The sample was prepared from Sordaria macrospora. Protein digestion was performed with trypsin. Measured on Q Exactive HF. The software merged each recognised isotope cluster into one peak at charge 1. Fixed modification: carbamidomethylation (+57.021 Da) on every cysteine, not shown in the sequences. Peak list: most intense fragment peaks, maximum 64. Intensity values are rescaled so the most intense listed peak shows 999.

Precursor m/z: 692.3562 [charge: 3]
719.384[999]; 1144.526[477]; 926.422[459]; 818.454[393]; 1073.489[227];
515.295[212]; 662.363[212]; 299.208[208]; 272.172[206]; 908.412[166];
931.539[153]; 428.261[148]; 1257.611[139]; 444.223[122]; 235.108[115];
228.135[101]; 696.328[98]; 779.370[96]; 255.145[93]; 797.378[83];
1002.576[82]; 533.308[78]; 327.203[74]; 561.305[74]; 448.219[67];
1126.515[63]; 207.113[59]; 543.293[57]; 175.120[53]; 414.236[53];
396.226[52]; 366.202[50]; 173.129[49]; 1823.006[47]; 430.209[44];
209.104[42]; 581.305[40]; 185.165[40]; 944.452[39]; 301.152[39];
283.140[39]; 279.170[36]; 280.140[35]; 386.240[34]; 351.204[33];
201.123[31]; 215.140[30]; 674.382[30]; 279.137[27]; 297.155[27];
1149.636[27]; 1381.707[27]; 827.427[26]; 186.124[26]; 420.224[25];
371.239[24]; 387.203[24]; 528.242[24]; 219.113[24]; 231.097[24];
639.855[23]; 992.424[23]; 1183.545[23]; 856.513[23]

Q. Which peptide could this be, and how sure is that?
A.
#1 AHASTLDTEFALVGFSGVPR (prob. 99%)

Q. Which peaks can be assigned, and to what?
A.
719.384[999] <y7>; 1144.526[477] <b11>; 926.422[459] <b9>; 818.454[393] <y8>; 1073.489[227] <b10>;
515.295[212] <y5>; 662.363[212] <y6>; 299.208[208] <unknown>; 272.172[206] <y2>; 908.412[166] <b9-H2O>;
931.539[153] <y9>; 428.261[148] <y4>; 1257.611[139] <b12>; 444.223[122] <unknown>; 235.108[115] <FS internal>;
228.135[101] <unknown>; 696.328[98] <b7>; 779.370[96] <b8-H2O>; 255.145[93] <y2-NH3>; 797.378[83] <b8>;
1002.576[82] <y10>; 533.308[78] <unknown>; 327.203[74] <unknown>; 561.305[74] <unknown>; 448.219[67] <unknown>;
1126.515[63] <b11-H2O>; 207.113[59] <FS-CO internal>; 543.293[57] <unknown>; 175.120[53] <y1>; 414.236[53] <unknown>;
396.226[52] <unknown>; 366.202[50] <unknown>; 173.129[49] <unknown>; 1823.006[47] <unknown>; 430.209[44] <unknown>;
209.104[42] <b2>; 581.305[40] <b6>; 185.165[40] <unknown>; 944.452[39] <unknown>; 301.152[39] <unknown>;
283.140[39] <unknown>; 279.170[36] <unknown>; 280.140[35] <b3>; 386.240[34] <unknown>; 351.204[33] <unknown>;
201.123[31] <unknown>; 215.140[30] <TL internal>; 674.382[30] <unknown>; 279.137[27] <unknown>; 297.155[27] <unknown>;
1149.636[27] <y11>; 1381.707[27] <unknown>; 827.427[26] <unknown>; 186.124[26] <y3^2+>; 420.224[25] <unknown>;
371.239[24] <y3>; 387.203[24] <unknown>; 528.242[24] <b10-H2O^2+>; 219.113[24] <FA internal>; 231.097[24] <TE internal>;
639.855[23] <unknown>; 992.424[23] <unknown>; 1183.545[23] <unknown>; 856.513[23] <unknown>

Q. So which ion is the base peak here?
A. The peak at m/z 719.384 is y7: the last 7 residues (GFSGVPR), charge 1+.

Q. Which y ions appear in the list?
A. y1, y2, y3, y4, y5, y6, y7, y8, y9, y10 and y11.